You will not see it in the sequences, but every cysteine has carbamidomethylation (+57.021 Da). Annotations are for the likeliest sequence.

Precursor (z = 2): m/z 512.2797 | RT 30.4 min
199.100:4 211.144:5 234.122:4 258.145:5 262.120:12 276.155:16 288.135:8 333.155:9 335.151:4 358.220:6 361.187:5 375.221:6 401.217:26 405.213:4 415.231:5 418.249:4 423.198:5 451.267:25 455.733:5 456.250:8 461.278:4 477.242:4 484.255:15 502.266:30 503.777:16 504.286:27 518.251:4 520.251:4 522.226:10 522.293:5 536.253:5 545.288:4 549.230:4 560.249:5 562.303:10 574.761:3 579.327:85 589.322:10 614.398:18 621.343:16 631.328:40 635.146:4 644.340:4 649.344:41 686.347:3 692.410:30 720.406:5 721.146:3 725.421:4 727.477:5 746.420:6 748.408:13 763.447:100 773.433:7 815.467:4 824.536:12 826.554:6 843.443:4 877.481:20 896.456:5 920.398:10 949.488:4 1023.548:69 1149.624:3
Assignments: -
Suggested sequence: none found

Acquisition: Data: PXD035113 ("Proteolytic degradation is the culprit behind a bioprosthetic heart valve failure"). The specimen is from Homo sapiens. Digestion protease: trypsin. The instrument was maXis.